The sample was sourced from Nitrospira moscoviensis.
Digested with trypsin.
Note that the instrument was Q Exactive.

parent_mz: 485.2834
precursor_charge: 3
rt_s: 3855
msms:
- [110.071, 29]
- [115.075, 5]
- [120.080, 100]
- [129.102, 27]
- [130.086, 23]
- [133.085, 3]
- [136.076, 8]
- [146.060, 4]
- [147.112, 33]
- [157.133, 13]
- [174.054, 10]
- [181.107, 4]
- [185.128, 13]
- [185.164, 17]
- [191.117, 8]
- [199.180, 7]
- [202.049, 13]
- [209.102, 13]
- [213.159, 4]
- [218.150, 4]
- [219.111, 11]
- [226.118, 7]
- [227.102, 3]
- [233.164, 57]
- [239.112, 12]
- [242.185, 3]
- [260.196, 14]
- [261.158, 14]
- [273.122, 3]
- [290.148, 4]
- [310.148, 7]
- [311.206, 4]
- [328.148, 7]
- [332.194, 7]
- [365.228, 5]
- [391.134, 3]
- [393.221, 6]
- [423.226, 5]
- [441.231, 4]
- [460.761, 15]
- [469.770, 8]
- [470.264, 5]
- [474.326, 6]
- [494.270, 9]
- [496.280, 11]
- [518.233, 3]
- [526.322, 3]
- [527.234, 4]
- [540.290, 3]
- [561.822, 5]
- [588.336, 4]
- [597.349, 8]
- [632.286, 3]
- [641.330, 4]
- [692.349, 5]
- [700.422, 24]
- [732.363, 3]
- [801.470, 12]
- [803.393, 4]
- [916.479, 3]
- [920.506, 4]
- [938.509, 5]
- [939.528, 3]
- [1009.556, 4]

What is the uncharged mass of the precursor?
The calculation (m/z − 1.00728) × 3 returns 1452.828 Da.

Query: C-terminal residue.
That is lysine (K).

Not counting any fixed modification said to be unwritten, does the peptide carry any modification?
None.

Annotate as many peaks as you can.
{"y1+ +K": 147.112, "y2+ +L": 260.196, "y4+ +TL": 474.326, "y6+ +PE": 700.422, "y7+ +T": 801.470, "y8++ +H": 469.770, "y9+ +A": 1009.556, "y10++ +L": 561.822, "y11++ +A": 597.349, "b2+ +LF": 261.158, "b3+ +A": 332.194, "y1-H2O+": 129.102, "y1-NH3+": 130.086, "y2-H2O+": 242.185, "y8-H2O+": 920.506, "y8-H2O++": 460.761, "y9-H2O++": 496.280, "y11-H2O++": 588.336, "a2+": 233.164, "int AL-CO": 157.133, "int AH-CO": 181.107, "int AL": 185.128, "int FA-CO": 191.117, "int AH": 209.102, "int FA": 219.111, "int PE": 227.102, "int HT": 239.112, "int AHT": 310.148, "int TPE": 328.148, "int ALAH": 393.221, "int PETL": 441.231, "immonium H": 110.071, "immonium F": 120.080}

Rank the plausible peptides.
- LFALAHTPETLLK | 99%